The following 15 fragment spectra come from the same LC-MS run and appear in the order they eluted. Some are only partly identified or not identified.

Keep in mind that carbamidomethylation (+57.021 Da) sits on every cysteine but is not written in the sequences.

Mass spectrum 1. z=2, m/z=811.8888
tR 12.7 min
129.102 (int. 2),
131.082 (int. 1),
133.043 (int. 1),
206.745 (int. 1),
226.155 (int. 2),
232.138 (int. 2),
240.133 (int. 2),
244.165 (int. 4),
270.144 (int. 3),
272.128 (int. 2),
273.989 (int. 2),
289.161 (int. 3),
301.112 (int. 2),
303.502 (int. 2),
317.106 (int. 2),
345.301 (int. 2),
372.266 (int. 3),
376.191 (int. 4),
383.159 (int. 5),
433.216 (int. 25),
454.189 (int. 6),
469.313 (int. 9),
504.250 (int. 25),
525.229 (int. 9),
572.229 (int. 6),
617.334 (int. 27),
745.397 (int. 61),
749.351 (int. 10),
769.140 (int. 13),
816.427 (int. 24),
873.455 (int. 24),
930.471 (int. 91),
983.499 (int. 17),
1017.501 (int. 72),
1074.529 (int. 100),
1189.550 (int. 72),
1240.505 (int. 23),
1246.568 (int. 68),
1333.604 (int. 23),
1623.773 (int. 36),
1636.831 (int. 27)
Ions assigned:
- 525.229: b(6)+
- 469.313: y(4)+
- 454.189: b(5)+
- 383.159: b(4)+
- 244.165: y(2)+
- 372.266: y(3)+
- 226.155: y(2)-H2O+
- 129.102: y(1)-H2O+
Putative peptide: [Gln->pyro-Glu]-QAAEAAAAQEDDPKPK
Probability: 90%
Other contenders: nothing close
Intensity explained: 5%
Cleavages seen: 6 of 15

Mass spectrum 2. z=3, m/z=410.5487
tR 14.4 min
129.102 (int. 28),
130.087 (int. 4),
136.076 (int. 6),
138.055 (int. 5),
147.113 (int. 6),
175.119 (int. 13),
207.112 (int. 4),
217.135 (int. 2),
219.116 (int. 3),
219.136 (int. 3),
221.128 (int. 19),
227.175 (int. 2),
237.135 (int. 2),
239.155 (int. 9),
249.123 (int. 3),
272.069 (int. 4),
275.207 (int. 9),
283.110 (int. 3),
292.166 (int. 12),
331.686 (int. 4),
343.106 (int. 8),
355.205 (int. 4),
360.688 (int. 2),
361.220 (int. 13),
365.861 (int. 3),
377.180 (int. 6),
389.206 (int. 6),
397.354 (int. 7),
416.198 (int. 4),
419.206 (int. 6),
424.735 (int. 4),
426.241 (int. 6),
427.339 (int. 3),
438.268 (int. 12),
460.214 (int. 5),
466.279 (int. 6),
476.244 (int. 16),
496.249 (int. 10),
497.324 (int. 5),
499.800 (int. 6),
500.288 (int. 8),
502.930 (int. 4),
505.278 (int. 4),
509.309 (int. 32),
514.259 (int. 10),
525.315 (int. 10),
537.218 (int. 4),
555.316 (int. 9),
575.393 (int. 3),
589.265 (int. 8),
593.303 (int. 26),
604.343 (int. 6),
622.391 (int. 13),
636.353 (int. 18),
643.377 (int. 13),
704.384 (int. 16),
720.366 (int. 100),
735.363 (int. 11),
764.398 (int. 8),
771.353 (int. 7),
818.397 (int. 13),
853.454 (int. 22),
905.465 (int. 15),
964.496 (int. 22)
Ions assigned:
- 509.309: y(4)+
- 129.102: y(1)-H2O+
- 964.496: y(8)-NH3+
- 853.454: y(7)+
- 221.128: a(2)+
- 622.391: y(5)+
- 438.268: y(3)+
- 275.207: y(2)+
- 136.076: imm Y
- 147.113: y(1)+
- 377.180: b(3)+
- 537.218: b(4)+
- 416.198: CALA internal
- 130.087: y(1)-NH3+
- 249.123: b(2)+
Putative peptide: TFQCALAYKK
Probability: 99%
Other contenders: nothing close
Intensity explained: 29%
Cleavages seen: 8 of 9

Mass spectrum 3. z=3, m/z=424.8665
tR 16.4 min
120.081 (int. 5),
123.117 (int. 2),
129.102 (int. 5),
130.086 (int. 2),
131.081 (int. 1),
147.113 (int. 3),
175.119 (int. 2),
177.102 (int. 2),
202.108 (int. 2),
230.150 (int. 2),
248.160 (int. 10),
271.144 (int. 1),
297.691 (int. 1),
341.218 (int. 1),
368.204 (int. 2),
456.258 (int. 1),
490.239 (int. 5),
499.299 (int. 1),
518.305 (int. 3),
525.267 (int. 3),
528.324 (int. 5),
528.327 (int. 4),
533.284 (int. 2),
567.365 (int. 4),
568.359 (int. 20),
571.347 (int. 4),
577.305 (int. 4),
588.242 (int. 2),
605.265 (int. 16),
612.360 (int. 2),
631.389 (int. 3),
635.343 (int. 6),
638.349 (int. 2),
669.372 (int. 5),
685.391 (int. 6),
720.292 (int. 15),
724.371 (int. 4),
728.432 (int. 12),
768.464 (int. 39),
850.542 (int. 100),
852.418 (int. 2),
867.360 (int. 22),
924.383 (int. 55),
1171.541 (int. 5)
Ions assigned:
- 248.160: y(2)+
- 1171.541: y(10)+
- 129.102: y(1)-H2O+
- 120.081: imm F
- 147.113: y(1)+
- 130.086: y(1)-NH3+
- 852.418: y(7)+
- 230.150: y(2)-H2O+
- 131.081: a(2)+
Putative peptide: TGFDDRAFDTK
Probability: 90%
Other contenders: nothing close
Intensity explained: 9%
Cleavages seen: 4 of 10

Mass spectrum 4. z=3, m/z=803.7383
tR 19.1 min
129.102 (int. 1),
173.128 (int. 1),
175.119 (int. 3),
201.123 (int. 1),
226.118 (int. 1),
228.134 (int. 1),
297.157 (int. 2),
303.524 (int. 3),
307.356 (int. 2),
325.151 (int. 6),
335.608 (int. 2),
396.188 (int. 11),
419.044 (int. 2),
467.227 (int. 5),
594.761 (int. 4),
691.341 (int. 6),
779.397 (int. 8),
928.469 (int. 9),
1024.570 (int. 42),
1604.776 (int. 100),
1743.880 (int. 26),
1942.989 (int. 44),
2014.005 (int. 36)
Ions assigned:
- 1942.989: y(19)+
- 1024.570: y(9)+
- 2014.005: y(20)+
- 1743.880: y(17)+
- 396.188: b(5)+
- 325.151: b(4)+
- 467.227: b(6)+
- 175.119: y(1)+
- 297.157: a(4)+
- 226.118: a(3)+
Putative peptide: [Gln->pyro-Glu]-QAAAAAAQGEGSSSSKPKPADILDR
Probability: 90%
Other contenders: nothing close
Intensity explained: 56%
Cleavages seen: 6 of 24

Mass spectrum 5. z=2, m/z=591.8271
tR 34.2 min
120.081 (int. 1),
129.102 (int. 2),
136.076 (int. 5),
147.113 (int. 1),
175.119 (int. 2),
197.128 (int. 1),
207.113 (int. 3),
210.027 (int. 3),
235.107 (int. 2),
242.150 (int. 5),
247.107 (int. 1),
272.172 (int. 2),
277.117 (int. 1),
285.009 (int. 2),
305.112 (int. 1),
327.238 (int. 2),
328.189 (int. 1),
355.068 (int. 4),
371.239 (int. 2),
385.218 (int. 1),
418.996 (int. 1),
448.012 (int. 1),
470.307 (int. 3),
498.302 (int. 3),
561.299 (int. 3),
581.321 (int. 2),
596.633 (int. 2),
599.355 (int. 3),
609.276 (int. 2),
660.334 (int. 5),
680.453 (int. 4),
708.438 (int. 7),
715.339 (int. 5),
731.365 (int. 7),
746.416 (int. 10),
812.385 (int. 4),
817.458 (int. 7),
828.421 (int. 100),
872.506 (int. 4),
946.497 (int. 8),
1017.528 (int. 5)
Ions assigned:
- 828.421: y(8)+
- 731.365: y(7)+
- 660.334: y(6)+
- 242.150: b(3)+
Putative peptide: AGLLPAGGREEL
Probability: 90%
Other contenders: nothing close
Intensity explained: 51%
Cleavages seen: 4 of 11

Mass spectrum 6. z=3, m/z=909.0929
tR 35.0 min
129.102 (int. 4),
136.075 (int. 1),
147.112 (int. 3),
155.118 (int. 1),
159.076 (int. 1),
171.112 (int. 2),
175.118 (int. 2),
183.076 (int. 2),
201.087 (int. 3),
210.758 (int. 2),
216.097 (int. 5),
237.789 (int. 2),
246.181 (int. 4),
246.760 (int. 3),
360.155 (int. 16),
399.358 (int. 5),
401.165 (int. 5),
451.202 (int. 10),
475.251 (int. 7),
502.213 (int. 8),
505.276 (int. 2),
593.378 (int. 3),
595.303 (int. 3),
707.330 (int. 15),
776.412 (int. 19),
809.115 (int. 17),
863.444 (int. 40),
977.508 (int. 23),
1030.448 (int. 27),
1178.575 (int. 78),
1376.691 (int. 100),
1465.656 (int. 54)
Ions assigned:
- 1376.691: y(13)+
- 1178.575: y(11)+
- 863.444: y(8)+
- 776.412: y(7)+
- 451.202: b(9)-H2O++
- 502.213: b(4)+
- 475.251: y(4)+
- 401.165: PTSD internal
- 216.097: SQ internal
- 129.102: y(1)-H2O+
- 246.181: y(2)+
- 201.087: EA internal
- 147.112: y(1)+
- 183.076: EA-H2O internal
- 159.076: AS internal
Putative peptide: [Acetyl]-SKDEASTSASQQSPTSDISSTINDVK
Probability: 90%
Other contenders: nothing close
Intensity explained: 62%
Cleavages seen: 8 of 25

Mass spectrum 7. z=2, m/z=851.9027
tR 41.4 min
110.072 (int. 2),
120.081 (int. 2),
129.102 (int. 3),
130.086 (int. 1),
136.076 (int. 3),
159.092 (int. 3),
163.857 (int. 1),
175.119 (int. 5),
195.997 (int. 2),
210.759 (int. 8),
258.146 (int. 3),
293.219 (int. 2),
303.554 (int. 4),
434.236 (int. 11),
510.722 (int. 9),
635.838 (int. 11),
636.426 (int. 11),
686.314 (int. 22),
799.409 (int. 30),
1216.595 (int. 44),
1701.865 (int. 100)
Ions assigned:
- 1216.595: y(11)+
- 799.409: y(7)+
- 686.314: y(6)+
- 434.236: y(4)+
- 175.119: y(1)+
- 159.092: imm W
- 120.081: imm F
- 110.072: imm H
Putative peptide: EGWNGFNVIHDTASR
Probability: 90%
Other contenders: nothing close
Intensity explained: 43%
Cleavages seen: 5 of 14

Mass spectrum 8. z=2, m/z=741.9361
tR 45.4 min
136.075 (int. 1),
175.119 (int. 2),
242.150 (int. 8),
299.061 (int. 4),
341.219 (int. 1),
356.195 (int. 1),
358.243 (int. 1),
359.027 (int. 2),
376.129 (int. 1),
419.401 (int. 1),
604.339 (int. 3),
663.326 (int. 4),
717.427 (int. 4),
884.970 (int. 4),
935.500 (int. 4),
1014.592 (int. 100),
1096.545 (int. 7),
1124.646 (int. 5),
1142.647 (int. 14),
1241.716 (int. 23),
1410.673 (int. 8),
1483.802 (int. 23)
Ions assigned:
- 1014.592: y(10)+
- 1241.716: y(12)+
- 1142.647: y(11)+
- 242.150: b(2)+
- 1124.646: y(11)-H2O+
- 717.427: y(7)+
- 604.339: y(6)+
- 175.119: y(1)+
- 356.195: QVQ internal
- 341.219: b(3)+
Putative peptide: LQVQPSIITGGTLR
Probability: 90%
Other contenders: nothing close
Intensity explained: 73%
Cleavages seen: 6 of 13

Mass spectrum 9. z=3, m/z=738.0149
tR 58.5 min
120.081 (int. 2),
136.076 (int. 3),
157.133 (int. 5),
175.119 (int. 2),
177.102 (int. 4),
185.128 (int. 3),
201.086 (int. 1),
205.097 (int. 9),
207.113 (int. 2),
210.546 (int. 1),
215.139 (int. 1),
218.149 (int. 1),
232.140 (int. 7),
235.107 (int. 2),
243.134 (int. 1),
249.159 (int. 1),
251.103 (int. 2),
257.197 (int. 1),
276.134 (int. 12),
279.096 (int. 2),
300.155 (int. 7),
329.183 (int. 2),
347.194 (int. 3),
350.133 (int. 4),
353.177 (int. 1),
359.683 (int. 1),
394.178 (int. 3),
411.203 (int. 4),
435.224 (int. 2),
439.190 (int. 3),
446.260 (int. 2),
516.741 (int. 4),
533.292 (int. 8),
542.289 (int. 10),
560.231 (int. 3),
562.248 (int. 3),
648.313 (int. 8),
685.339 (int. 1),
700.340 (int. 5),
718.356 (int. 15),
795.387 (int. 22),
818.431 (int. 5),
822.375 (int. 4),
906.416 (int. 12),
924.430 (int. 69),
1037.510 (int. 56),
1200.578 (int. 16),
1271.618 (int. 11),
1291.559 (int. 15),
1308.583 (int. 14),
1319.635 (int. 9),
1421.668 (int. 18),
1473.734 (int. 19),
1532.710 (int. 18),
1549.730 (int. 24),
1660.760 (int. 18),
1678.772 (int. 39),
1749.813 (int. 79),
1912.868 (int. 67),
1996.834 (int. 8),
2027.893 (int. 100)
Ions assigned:
- 2027.893: y(17)+
- 1749.813: y(15)+
- 924.430: b(16)-H2O++
- 1912.868: y(16)+
- 1678.772: y(14)+
- 1549.730: y(13)+
- 1421.668: y(12)+
- 1532.710: y(13)-NH3+
- 1660.760: y(14)-H2O+
- 1291.559: b(11)-NH3+
- 718.356: y(6)+
- 1308.583: y(11)+
- 300.155: b(3)+
- 232.140: y(2)+
- 157.133: a(2)+
- 700.340: y(6)-H2O+
- 516.741: y(9)++
- 350.133: DYA internal
- 136.076: imm Y
- 185.128: b(2)+
- 120.081: imm F
- 235.107: YA internal
- 251.103: DY-CO internal
- 279.096: DY internal
- 207.113: YA-CO internal
- 175.119: y(1)+
- 243.134: y(4)-H2O++
- 359.683: y(6)++
- 201.086: AE internal
Putative peptide: ALDYAEQLFEQADTNRDGR
Probability: 99%
Other contenders: nothing close
Intensity explained: 68%
Cleavages seen: 11 of 18
Looks chimeric with: GFAYIEFDSVEAK (2+), giving b(2)+ 205.097, y(2)+ 218.149, b(3)+ 276.134, y(3)+ 347.194, y(4)+ 446.260, y(5)+ 533.292, y(6)+ 648.313, y(7)+ 795.387, y(9)+ 1037.510, y(10)+ 1200.578, y(11)+ 1271.618

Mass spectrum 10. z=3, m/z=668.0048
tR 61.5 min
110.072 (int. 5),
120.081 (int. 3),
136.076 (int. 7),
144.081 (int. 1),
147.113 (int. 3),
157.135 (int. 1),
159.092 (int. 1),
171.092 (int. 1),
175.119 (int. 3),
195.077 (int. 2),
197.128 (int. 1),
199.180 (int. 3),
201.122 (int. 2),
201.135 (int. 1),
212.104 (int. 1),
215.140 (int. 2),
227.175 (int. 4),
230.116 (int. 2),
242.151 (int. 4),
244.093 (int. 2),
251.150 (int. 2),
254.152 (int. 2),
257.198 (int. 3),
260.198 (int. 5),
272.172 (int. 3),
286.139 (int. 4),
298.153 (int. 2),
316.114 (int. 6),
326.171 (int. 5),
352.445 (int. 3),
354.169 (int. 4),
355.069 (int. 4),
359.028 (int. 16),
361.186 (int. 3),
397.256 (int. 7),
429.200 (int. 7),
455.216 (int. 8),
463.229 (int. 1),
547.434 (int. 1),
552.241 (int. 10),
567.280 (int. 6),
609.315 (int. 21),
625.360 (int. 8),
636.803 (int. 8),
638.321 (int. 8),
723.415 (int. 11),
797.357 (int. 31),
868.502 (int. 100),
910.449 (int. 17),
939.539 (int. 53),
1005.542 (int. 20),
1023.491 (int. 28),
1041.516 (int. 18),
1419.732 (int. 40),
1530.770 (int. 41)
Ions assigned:
- 868.502: y(7)+
- 1530.770: y(13)-NH3+
- 1419.732: y(12)+
- 609.315: PFNLH internal
- 455.216: b(4)+
- 397.256: y(3)+
- 326.171: a(3)+
- 110.072: imm H
- 260.198: y(2)+
- 286.139: GDL internal
- 354.169: b(3)+
- 120.081: imm F
- 147.113: y(1)+
Putative peptide: [Gln->pyro-Glu]-QELTQGDLEHPFNLHLK
Probability: 90%
Other contenders: nothing close
Intensity explained: 45%
Cleavages seen: 7 of 16

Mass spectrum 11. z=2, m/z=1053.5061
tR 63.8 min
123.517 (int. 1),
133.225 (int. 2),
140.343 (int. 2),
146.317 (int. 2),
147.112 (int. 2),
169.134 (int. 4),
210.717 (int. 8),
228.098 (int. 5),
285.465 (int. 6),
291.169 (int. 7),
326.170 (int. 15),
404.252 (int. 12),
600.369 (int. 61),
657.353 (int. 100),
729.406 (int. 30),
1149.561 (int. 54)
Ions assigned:
- 600.369: y(6)+
- 1149.561: y(10)+
- 729.406: y(7)+
- 326.170: PVE internal
- 404.252: y(4)+
- 291.169: y(3)+
- 228.098: b(3)-H2O+
- 147.112: y(1)+
Putative peptide: ASSGDPVEITSM[Oxidation]WEPVLGSK
Probability: 90%
Other contenders: nothing close
Intensity explained: 60%
Cleavages seen: 6 of 19

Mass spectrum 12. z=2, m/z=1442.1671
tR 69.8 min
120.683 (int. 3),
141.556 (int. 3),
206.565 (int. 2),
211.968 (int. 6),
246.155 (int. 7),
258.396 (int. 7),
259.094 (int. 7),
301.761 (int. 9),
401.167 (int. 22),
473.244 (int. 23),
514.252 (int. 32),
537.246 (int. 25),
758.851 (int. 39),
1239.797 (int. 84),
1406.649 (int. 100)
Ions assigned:
- 1406.649: y(14)+
- 514.252: b(5)+
- 537.246: y(5)+
- 473.244: y(5)-CH4SO+
- 401.167: b(4)+
- 246.155: y(2)+
- 259.094: EE internal
Putative peptide: AAEELVFGEDEVTSGAASDLQQVSGM[Oxidation]AR
Probability: 60%
Other contenders: something else - 40%

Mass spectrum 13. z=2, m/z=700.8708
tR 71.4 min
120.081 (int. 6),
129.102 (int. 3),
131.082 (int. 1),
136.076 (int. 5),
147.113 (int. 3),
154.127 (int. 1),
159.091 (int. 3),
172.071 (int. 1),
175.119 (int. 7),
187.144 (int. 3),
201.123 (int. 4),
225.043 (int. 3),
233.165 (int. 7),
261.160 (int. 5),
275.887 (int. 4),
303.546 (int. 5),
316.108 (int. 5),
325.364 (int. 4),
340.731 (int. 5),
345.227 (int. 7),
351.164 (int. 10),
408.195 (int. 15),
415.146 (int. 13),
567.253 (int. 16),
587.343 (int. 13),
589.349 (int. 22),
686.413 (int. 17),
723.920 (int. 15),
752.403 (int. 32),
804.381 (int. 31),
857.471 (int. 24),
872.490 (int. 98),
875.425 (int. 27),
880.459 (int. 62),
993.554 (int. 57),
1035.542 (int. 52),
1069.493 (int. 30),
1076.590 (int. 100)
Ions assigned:
- 1076.590: y(9)-CH4SO+
- 880.459: y(7)+
- 993.554: y(8)+
- 752.403: y(6)+
- 589.349: y(5)+
- 408.195: b(3)+
- 345.227: y(3)+
- 233.165: a(2)+
- 175.119: y(1)+
- 120.081: imm F
- 136.076: imm Y
- 261.160: b(2)+
Putative peptide: FIM[Oxidation]IQYPFVAR
Probability: 99%
Other contenders: nothing close
Intensity explained: 45%
Cleavages seen: 7 of 10

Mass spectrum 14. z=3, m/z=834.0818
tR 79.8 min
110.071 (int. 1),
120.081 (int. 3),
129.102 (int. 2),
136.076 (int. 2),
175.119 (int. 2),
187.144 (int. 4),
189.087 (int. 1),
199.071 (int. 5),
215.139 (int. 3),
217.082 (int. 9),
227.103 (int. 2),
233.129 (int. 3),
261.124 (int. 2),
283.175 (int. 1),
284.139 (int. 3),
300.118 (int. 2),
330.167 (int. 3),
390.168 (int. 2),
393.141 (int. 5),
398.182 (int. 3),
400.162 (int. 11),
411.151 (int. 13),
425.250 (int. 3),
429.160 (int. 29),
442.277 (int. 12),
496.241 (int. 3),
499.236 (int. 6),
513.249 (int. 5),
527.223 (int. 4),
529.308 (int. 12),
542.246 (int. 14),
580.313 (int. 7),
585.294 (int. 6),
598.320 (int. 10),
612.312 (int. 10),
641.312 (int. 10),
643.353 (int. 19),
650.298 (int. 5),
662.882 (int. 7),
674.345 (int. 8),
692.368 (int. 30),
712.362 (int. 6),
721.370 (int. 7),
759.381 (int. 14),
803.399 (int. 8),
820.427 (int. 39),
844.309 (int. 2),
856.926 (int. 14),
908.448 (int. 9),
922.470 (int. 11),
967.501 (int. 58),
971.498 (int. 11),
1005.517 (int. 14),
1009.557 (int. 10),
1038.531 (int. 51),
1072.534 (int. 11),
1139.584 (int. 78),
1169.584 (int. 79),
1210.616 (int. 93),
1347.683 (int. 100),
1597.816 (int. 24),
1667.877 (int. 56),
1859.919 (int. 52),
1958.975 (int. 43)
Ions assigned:
- 1347.683: y(12)+
- 1210.616: y(11)+
- 1139.584: y(10)+
- 967.501: y(8)+
- 1859.919: y(16)+
- 1038.531: y(9)+
- 1958.975: y(17)+
- 820.427: y(7)+
- 692.368: y(6)+
- 429.160: b(4)+
- 1597.816: y(14)+
- 856.926: y(15)++
- 542.246: b(5)+
- 411.151: b(4)-H2O+
- 529.308: y(5)+
- 442.277: y(4)+
- 400.162: FDH internal
- 641.312: b(6)+
- 217.082: SE internal
- 674.345: y(12)++
- 803.399: y(7)-NH3+
- 199.071: SE-H2O internal
- 330.167: SEL internal
- 425.250: y(4)-NH3+
- 120.081: imm F
- 300.118: b(3)+
- 175.119: y(1)+
- 136.076: imm Y
- 189.087: TS internal
- 110.071: imm H
Putative peptide: [Gln->pyro-Glu]-QTSELVFDHLHATAFQYSPLGR
Probability: 99%
Other contenders: nothing close
Intensity explained: 68%
Cleavages seen: 16 of 21

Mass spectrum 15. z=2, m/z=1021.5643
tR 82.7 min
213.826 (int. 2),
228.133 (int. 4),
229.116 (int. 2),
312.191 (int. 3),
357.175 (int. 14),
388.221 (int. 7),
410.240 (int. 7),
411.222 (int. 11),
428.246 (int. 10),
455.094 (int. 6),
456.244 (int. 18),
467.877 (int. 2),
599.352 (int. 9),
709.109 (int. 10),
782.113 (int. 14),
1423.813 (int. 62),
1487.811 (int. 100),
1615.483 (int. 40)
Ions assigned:
- 1487.811: y(15)+
- 1423.813: y(15)-CH4SO+
- 456.244: b(5)+
- 357.175: b(4)+
- 428.246: a(5)+
- 388.221: y(4)+
- 228.133: b(3)+
- 312.191: PIT internal
- 229.116: VE internal
Putative peptide: AGVEVVPITLLGTGSLM[Oxidation]PSGK
Probability: 90%
Other contenders: nothing close
Intensity explained: 69%
Cleavages seen: 5 of 20

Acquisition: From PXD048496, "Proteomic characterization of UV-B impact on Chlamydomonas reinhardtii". organism=Chlamydomonas reinhardtii. The sample: material: cells, membrane-enriched pellet; treatment: UV-B; time: 16 h; medium: High Salt Medium. Protease: trypsin. Run on Q Exactive HF.